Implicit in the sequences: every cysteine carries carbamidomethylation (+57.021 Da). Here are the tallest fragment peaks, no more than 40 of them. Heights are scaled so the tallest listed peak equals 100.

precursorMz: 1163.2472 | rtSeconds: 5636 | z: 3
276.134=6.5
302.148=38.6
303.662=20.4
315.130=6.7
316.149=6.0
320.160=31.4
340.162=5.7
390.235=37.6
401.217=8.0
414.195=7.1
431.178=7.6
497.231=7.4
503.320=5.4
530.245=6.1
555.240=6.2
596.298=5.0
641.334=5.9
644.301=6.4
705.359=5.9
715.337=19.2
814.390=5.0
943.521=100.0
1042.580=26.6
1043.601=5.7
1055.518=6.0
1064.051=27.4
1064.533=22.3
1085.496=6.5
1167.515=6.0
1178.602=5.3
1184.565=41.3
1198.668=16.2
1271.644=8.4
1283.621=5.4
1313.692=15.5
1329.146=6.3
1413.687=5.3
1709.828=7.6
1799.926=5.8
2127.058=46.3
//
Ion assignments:
* 943.521 = y(9)
* 2127.058 = y(20)
* 302.148 = b(3)-H2O
* 390.235 = y(4)
* 320.160 = b(3)
* 1064.051 = y(20)++
* 1042.580 = y(10)
* 715.337 = b(8)-H2O
* 1198.668 = y(12)
* 1313.692 = y(13)
* 401.217 = b(4)-H2O
* 431.178 = internal DSVE
* 315.130 = internal GGEA
* 644.301 = b(7)-H2O
* 555.240 = internal PDDLN
* 1055.518 = y(20)-NH3++
* 316.149 = internal SVE
* 340.162 = internal PNQ
* 503.320 = y(5)
* 1413.687 = y(27)++
Call: FATVGGEAVDSVEVPDDLNMKDGVVPNQTISVGK (fairly confident, 90%)
Modifications: none | Theoretical neutral mass: 3486.7188 Da | Mass error: +0.3 ppm | Bond coverage: 9 of 33 | From protein: Regulatory protein MsrR (IGS65_004160, A0AAX1K4H7) | Position in protein: 307-340 | Residues the ladder does not order: F1-T3, V4-E7, A8-V14, P15-K21, G23-V24, P26-T29, S31-K34

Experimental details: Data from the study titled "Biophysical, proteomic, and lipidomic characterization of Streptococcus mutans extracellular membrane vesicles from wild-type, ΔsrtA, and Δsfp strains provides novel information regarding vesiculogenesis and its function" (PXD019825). The sample analysed here came from Streptococcus mutans serotype C. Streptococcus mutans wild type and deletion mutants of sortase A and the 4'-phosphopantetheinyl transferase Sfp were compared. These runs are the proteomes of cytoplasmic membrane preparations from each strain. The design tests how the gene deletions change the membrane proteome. For digestion, trypsin was used. The peptides were measured on Q Exactive HF.